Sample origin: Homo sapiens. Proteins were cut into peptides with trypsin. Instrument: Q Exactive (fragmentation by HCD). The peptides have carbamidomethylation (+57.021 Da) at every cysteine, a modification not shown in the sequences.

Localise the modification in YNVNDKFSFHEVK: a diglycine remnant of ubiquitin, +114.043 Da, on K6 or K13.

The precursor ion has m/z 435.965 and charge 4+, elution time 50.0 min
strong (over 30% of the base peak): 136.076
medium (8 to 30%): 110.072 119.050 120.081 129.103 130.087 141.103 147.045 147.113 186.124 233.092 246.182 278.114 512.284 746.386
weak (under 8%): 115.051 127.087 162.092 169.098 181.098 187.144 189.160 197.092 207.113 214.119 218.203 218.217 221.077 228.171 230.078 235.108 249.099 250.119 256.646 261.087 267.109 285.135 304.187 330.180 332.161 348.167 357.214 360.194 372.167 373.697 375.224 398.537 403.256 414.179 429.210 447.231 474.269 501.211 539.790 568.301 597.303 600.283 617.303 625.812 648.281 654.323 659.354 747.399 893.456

y1 at 147.113, y2 at 246.182 and y6 at 746.386 can be explained by K6 but not by K13. K6 is the site: YNVNDK(gg)FSFHEVK.

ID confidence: 99%
Explained peaks: {"136.076": "immonium Y", "120.081": "immonium F", "129.103": "y1-H2O", "186.124": "internal NV-CO", "147.113": "y1", "278.114": "b2", "110.072": "immonium H", "246.182": "y2", "746.386": "y6", "130.087": "y1-NH3", "512.284": "y4", "214.119": "internal NV", "357.214": "y3-H2O", "893.456": "y7", "207.113": "internal FS-CO", "267.109": "internal HE", "501.211": "internal SFHE", "659.354": "y5", "261.087": "b2-NH3", "447.231": "y7++", "373.697": "y6++", "375.224": "y3", "414.179": "internal FHE", "256.646": "y4++", "625.812": "y9++", "330.180": "y5++", "285.135": "internal FH", "372.167": "internal SFH", "230.078": "internal ND", "568.301": "y8++", "235.108": "internal FS", "617.303": "y9-NH3++", "249.099": "internal HE-H2O", "250.119": "a2", "228.171": "y2-H2O"}